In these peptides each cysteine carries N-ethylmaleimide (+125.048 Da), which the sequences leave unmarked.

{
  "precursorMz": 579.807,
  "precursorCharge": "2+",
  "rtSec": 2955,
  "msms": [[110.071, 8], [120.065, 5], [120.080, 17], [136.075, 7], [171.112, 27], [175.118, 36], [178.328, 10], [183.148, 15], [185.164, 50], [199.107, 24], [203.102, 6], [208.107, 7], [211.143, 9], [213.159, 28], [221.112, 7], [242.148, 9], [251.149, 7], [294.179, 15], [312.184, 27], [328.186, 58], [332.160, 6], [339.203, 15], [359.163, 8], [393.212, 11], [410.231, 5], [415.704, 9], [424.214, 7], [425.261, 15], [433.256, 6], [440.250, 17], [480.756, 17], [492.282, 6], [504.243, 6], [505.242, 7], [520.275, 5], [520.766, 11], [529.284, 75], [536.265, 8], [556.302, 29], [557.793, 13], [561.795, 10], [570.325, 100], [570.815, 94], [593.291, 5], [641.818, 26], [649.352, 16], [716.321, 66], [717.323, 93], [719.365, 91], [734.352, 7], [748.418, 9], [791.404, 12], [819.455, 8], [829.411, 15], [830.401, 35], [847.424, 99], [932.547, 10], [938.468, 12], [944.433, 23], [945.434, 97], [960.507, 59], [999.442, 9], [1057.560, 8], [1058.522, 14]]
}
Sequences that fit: {"TPLQYMLHR": "confident, 99%"}
Chemical formula: C52H83N15O13S
Backbone bonds with an ion: 7 of 8
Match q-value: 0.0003
Order not fixed by the main ion series: L7-H8
Matched peaks:
175.118 → y1 +R
425.261 → y3 +LH
556.302 → y4 +M
719.365 → y5 +Y
424.214 → y6²⁺ +Q
960.507 → y7 +L
480.756 → y7²⁺
1057.560 → y8 +P
529.284 → y8²⁺
199.107 → b2 +TP
440.250 → b4 +LQ
734.352 → b6 +YM
415.704 → y6-NH3²⁺
520.766 → y8-NH3²⁺
294.179 → b3-H2O
717.323 → b6-NH3
830.401 → b7-NH3
171.112 → a2
183.148 → internal PL-CO
211.143 → internal PL
242.148 → internal LQ
251.149 → internal LH
339.203 → internal PLQ
110.071 → immonium H
136.075 → immonium Y
Likely also present: VLDLPDEAER [z=2] - b2 213.159, b3 328.186, y4 504.243, y6 716.321, y8 944.433

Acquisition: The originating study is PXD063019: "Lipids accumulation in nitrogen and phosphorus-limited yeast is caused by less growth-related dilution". The study covers Yarrowia lipolytica and Rhodotorula toruloides. Recorded for this sample: strain: IFO0880; material: cells; method: label-free data-dependent acquisition, Orbitrap Fusion Lumos. Proteolytic enzyme: trypsin. The fragments were produced by HCD.